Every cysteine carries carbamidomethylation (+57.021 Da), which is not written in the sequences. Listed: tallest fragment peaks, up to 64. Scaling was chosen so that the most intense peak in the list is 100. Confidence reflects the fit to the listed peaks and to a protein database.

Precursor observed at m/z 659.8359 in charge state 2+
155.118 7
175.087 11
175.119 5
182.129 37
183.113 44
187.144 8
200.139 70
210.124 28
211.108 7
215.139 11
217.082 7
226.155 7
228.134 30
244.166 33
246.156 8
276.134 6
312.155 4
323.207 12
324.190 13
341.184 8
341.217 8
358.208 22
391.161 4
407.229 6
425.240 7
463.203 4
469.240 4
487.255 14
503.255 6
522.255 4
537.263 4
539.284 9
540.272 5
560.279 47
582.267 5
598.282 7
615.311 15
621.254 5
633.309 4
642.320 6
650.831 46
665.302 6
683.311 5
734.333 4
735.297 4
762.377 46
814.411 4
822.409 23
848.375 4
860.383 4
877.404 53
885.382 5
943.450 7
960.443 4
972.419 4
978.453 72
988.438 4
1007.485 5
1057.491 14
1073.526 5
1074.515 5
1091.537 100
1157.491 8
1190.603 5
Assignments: {"244.166": "y2 +PK", "358.208": "y3 +N", "487.255": "y4 +E", "615.311": "y5 +Q", "762.377": "y6 +F", "877.404": "y7 +D", "978.453": "y8 +T", "1091.537": "y9 +L", "1190.603": "y10 +V", "228.134": "b2 +QV", "341.217": "b3 +L", "226.155": "y2-H2O", "341.184": "y3-NH3", "469.240": "y4-H2O", "598.282": "y5-NH3", "860.383": "y7-NH3", "960.443": "y8-H2O", "1073.526": "y9-H2O", "1074.515": "y9-NH3", "537.263": "y9-H2O++", "210.124": "b2-H2O", "211.108": "b2-NH3", "323.207": "b3-H2O", "324.190": "b3-NH3", "425.240": "b4-NH3", "539.284": "b5-H2O", "540.272": "b5-NH3", "814.411": "b7-H2O", "943.450": "b8-H2O", "1057.491": "b9-H2O", "200.139": "a2", "650.831": "p-H2O++", "187.144": "int LT-CO", "215.139": "int LT", "217.082": "int TD", "276.134": "int FQ", "391.161": "int DFQ"}
Likeliest peptide: QVLTDFQENPK - 99%
Elemental formula: C58H91N15O20; Monoisotopic mass: 1317.6565 Da; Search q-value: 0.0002; Neutral mass: 1317.657 Da

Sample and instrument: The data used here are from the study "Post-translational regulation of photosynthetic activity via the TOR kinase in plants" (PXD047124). Material from Nicotiana benthamiana was analysed. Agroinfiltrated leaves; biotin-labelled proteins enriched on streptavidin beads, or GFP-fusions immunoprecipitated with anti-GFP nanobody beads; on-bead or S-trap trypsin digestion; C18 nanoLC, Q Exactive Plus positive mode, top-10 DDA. Sample conditions: material: leaf; treatment: biotin labelling; extract: streptavidin enrichment of biotinylated proteins. The protease used was trypsin. Which fragmentation method? HCD.